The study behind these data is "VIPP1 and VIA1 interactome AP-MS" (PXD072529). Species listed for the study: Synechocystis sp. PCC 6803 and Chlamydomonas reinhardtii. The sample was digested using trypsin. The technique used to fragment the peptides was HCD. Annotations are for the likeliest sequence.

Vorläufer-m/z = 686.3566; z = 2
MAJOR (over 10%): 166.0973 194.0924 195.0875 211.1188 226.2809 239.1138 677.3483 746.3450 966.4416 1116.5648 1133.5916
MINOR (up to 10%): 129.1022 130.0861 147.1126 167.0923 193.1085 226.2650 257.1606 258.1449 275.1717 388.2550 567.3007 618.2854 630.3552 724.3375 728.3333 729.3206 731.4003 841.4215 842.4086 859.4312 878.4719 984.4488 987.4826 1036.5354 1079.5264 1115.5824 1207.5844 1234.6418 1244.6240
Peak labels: 147.1126: y(1), 275.1717: y(2), 388.2550: y(3), 630.3552: y(5), 731.4003: y(6), 878.4719: y(7), 1036.5354: y(9), 1133.5916: y(10), 567.3007: y(10)^2+, 1234.6418: y(11), 239.1138: b(2), 984.4488: b(9), 129.1022: y(1)-H2O, 130.0861: y(1)-NH3, 257.1606: y(2)-H2O, 258.1449: y(2)-NH3, 1115.5824: y(10)-H2O, 1116.5648: y(10)-NH3, 724.3375: b(7)-H2O, 966.4416: b(9)-H2O, 1079.5264: b(10)-H2O, 1207.5844: b(11)-H2O, 211.1188: a(2), 677.3483: prec-H2O^2+, 618.2854: PGTFTN internal
Suggested sequence: HTPGTFTNQIQK
Match probability: 99%
Elemental formula: C60H94N18O19
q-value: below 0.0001
Species: Chlamydomonas reinhardtii
Residues whose order the peaks leave open: G4-T5, N8-Q9